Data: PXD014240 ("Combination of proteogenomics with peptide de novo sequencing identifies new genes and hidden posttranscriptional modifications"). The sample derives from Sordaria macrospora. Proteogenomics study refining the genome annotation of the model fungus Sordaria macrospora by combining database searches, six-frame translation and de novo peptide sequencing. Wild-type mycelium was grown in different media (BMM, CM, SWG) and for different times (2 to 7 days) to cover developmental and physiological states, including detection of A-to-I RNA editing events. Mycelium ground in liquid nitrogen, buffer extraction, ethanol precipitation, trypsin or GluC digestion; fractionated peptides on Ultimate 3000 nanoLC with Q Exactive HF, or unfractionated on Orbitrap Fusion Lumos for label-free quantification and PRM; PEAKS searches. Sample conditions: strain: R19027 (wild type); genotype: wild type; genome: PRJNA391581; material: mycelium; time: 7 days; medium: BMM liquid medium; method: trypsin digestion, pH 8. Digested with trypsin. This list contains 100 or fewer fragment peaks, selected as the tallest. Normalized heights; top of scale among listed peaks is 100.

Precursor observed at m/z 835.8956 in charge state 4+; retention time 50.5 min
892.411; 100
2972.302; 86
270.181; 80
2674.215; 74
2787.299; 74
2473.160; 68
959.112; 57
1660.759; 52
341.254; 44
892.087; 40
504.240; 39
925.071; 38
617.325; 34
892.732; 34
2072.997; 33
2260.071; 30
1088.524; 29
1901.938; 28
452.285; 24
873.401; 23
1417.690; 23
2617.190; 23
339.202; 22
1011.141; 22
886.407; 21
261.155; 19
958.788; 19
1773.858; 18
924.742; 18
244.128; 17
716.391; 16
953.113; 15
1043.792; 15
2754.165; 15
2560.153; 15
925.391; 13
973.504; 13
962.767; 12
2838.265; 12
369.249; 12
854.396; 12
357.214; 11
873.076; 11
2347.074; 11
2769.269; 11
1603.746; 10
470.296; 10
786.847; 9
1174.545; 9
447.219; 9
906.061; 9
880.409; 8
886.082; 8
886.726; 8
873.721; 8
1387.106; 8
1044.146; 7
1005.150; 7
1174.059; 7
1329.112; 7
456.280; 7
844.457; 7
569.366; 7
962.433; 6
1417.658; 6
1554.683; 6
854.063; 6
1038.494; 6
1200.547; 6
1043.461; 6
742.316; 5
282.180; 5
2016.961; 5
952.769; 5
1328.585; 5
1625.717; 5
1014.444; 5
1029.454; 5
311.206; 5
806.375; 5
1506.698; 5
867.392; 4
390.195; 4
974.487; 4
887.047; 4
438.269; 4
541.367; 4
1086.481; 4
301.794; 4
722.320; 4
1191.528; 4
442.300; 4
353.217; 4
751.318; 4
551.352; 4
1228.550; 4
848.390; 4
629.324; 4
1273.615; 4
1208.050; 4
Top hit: VLGVSLGGS(+79.97)GSSGEGDKLGGEGSGKDEQVLGGEGGK
Reliability: tentative
Other contenders: VLGVSLGGSGS(+79.97)SGEGDKLGGEGSGKDEQVLGGEGGK (speculative); VLGVSLGGSGSS(+79.97)GEGDKLGGEGSGKDEQVLGGEGGK (speculative)
Localization is not certain.
Source protein: Amine oxidase (SMACR_08598, A0A8S8ZVK4)
Protein positions: 742-777
Identified fragments, taking the likeliest candidate: y3-17 (244.128), y3 (261.155), b3 (270.181), a4 (341.254), internal-DKL (357.214), b4 (369.249), y4 (390.195), b5-18 (438.269), y5 (447.219), b5 (456.280), y6 (504.240), a6 (541.367), b6-18 (551.352), b6 (569.366), y7 (617.325), y8 (716.391), y9 (844.457), y28^3+ (886.726), y30^3+ (924.742), y30^3+ iso1 (925.071), b21^2+ (962.433), y10 (973.504), y34^3+ (1043.461), y34^3+ iso1 (1043.792), y11 (1088.524), y25^2+ (1174.059), y13 (1273.615), y15 (1417.690), y17 (1603.746), y18 (1660.759), y19 (1773.858), y20 (1901.938), y21 (2016.961), y24 (2260.071), y25 (2347.074), y27-18 (2473.160), y28-98 (2560.153), y29-98 (2617.190), y30-98 (2674.215), y30-18 (2754.165), y31-98 (2787.299), y32 (2972.302)